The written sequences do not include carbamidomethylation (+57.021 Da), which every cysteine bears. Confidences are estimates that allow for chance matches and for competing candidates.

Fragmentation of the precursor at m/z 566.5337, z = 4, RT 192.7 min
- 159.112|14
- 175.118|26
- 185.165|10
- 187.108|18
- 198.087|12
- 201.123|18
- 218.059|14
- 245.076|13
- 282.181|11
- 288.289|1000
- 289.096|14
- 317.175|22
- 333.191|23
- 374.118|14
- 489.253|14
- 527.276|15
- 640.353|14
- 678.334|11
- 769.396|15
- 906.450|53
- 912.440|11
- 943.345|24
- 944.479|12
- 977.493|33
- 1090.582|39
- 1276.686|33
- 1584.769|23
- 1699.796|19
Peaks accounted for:
333.191,y(2)
527.276,y(4)
640.353,y(5)
769.396,y(6)
906.450,y(7)
977.493,y(8)
489.253,y(8)(2+)
1090.582,y(9)
1276.686,y(11)
218.059,b(2)
289.096,b(3)
Candidates:
  GCAVDEEILSVIAHELGHWK (0.99)
Molecular formula: C100H155N27O31S
Precursor mass error: -2.0 ppm
Share of listed intensity explained: 17%
Cleavages seen: 10 of 19

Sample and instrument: Taxonomy: Schistosoma mansoni. Adult worms perfused from mice at 45 days, fixed in RNAlater, microdissected; sonicated, RapiGest denaturation, reduction/alkylation, trypsin digestion; nano-LC-MS/MS DDA on Q Exactive HF, Orbitrap Fusion (CID/HCD) or Q Exactive (geLC). Sample details: material: male head; time: adult, 45 days after mouse infection; sex: male. Enzyme: trypsin.